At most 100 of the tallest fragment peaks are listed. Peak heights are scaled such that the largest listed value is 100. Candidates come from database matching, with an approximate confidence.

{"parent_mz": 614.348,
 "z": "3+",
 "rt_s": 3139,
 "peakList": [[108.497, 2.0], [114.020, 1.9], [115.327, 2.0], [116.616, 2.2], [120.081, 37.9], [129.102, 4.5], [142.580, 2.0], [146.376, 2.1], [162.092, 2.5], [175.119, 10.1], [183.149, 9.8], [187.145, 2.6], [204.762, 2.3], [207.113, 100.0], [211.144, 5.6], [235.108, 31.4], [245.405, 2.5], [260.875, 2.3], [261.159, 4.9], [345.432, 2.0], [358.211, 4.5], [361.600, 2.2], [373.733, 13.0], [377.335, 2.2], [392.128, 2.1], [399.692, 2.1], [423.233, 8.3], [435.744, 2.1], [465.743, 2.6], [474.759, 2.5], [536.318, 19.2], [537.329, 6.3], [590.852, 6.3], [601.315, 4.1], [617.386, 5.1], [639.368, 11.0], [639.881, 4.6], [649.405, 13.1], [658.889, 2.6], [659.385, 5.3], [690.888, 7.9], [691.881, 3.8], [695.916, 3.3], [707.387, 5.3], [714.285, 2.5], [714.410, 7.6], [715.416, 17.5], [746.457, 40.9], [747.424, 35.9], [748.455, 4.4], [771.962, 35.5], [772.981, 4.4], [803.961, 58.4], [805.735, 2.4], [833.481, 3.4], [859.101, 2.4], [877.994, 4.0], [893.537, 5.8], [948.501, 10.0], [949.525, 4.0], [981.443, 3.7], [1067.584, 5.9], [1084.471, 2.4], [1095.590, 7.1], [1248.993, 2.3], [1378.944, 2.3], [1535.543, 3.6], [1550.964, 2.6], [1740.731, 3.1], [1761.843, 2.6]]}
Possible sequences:
#1 SFILRPSM[Oxidation]FPLLTFR [very likely]
Mods: oxidation on M8; Calculated mass: 1840.0069 Da; Intensity explained: 74%; Source protein: Cytochrome P450 11B1, mitochondrial (CYP11B1, P15538); Neutral mass: 1840.022 Da; Order taken from the database: S1-F2, P6-M8, T13-F14
Annotation:
- a2, 207.113
- y13^2+, 803.961
- y6, 746.457
- immonium F, 120.081
- y12^2+, 747.424
- y13-64^2+, 771.962
- b2, 235.108
- y4, 536.318
- y12-64^2+, 715.416
- y5, 649.405
- y6^2+, 373.733
- y1, 175.119
- b8, 948.501
- int(PL-28), 183.149
- y3, 423.233
- y11^2+, 690.888
- y7, 893.537
- int(PL), 211.144
- b5, 617.386
- int(FI), 261.159
- int(FPL), 358.211
- b8-18^2+, 465.743
- b8^2+, 474.759

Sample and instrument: The sample derives from Homo sapiens. Method used for fragmentation: HCD.